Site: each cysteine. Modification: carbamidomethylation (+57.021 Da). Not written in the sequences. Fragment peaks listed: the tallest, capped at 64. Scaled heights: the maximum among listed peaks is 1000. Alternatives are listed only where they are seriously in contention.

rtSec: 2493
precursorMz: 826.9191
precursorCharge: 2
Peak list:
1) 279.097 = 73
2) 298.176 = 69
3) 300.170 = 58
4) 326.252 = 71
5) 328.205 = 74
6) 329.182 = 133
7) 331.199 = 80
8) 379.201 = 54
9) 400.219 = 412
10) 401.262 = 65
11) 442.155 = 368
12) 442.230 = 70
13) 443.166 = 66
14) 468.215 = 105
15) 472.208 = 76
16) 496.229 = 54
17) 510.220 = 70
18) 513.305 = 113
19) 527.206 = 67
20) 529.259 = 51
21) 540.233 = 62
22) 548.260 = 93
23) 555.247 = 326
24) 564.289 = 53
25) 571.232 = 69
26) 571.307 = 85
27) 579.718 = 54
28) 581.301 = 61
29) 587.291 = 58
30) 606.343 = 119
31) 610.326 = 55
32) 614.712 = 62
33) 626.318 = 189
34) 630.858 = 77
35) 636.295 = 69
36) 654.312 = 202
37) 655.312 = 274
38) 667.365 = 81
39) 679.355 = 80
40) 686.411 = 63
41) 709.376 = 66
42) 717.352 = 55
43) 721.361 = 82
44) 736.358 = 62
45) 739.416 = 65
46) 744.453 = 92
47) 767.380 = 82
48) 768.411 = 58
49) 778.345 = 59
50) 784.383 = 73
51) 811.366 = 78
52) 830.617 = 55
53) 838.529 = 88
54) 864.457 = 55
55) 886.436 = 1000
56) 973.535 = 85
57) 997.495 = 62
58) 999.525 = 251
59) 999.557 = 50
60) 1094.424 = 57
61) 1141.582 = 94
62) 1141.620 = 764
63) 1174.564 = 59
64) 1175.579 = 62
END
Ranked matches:
1. DYYIVLPDAQSAAAR (prob. 90%)
Mods: none
Elemental formula: C74H113N19O24
Share of listed intensity explained: 36%
Cleavages seen: 6 of 14
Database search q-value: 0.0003
Marked peaks: 279.10 (b2) | 300.17 (y3-NH3) | 442.16 (b3) | 555.25 (b4) | 606.34 (y12 2+) | 626.32 (a5) | 636.30 (b5-H2O) | 654.31 (b5) | 679.36 (y13-NH3 2+) | 864.46 (b7) | 886.44 (y9) | 999.53 (y10)

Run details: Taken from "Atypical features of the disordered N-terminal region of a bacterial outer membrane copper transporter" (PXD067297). The sample was prepared from Caulobacter vibrioides NA1000. Conditions of this sample: strain: NA1000; medium: PYE. Peptides were generated by digestion with trypsin. Which instrument? timsTOF Pro.